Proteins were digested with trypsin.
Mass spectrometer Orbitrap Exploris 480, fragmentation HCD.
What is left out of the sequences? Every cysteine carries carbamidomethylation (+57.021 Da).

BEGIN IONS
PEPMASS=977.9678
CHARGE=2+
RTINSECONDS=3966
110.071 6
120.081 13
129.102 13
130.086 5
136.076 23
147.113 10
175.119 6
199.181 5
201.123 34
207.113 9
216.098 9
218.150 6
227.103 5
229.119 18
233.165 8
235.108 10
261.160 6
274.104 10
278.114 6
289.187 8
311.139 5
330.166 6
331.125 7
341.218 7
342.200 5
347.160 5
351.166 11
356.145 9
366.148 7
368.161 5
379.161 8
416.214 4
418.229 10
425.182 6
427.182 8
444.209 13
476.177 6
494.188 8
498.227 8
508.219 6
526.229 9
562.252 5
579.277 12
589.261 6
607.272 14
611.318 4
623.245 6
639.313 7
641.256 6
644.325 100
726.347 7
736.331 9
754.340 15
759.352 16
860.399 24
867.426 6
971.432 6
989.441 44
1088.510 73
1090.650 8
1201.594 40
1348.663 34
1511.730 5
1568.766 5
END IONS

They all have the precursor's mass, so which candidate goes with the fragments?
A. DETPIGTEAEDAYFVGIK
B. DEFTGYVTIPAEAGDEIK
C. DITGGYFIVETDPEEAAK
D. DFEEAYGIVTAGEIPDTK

Result: C, DITGGYFIVETDPEEAAK. The matched b and y ions number 1 for A, 1 for B, 18 for C and 1 for D.

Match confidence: 99%
Ion assignments:
147.113 → y1
218.150 → y2
289.187 → y3
418.229 → y4
644.325 → y6
759.352 → y7
860.399 → y8
989.441 → y9
1088.510 → y10
1201.594 → y11
1348.663 → y12
1511.730 → y13
229.119 → b2
330.166 → b3
444.209 → b5
607.272 → b6
754.340 → b7
867.426 → b8
129.102 → y1-18
130.086 → y1-17
971.432 → y9-18
589.261 → b6-18
736.331 → b7-18
201.123 → a2
416.214 → a5
579.277 → a6
726.347 → a7
216.098 → int. TGG
227.103 → int. PE
233.165 → int. FI-28
261.160 → int. FI
278.114 → int. GGY
311.139 → int. YF
342.200 → int. IVE
356.145 → int. PEE
368.161 → int. GYF
379.161 → int. TGGY
425.182 → int. GGYF
427.182 → int. PEEA
120.081 → imm F
136.076 → imm Y